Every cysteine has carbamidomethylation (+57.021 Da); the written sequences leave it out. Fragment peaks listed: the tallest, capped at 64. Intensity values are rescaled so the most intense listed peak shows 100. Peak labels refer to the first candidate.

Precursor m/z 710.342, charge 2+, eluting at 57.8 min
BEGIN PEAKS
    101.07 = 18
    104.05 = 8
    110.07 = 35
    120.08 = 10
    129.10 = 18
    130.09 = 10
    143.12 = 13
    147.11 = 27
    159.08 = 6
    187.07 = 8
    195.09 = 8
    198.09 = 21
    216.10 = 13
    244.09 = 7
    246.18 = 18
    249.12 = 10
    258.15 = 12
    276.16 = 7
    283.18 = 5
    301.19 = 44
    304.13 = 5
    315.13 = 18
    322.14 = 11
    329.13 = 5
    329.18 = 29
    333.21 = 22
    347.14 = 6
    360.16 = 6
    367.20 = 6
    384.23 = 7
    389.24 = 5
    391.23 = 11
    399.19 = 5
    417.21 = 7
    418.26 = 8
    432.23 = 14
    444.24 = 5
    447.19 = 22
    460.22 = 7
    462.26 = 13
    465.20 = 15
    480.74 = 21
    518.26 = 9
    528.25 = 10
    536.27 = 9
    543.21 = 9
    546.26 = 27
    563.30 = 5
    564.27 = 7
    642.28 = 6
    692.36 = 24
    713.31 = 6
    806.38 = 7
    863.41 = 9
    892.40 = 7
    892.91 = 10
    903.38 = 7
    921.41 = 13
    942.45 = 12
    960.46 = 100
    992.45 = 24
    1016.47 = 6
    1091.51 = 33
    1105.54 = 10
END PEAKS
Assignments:
mz,ion
147.11,y1 +K
418.26,y4 +VAT
863.41,y8
960.46,y9 +P
480.74,y9++
1091.51,y10 +M
546.26,y10++
159.08,b2 +AS
216.10,b3 +G
329.18,b4 +I
460.22,b5 +M
129.10,y1-H2O
130.09,y1-NH3
301.19,y3-H2O
942.45,y9-H2O
198.09,b3-H2O
432.23,a5
244.09,NE internal
258.15,SGI internal
543.21,PSNED internal
642.28,PSNEDV internal
104.05,imm M
Putative peptide: ASGIMPSNEDVATK (prob. 0.99)
Modified residues: none
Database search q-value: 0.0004
Precursor neutral mass: 1418.669 Da
Peptide ends: one end was not made by the enzyme
Order not fixed by the main ion series: A1-S2, S7-D10, V11-T13

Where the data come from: Digestion of the proteins employed trypsin. Dissociation method: HCD.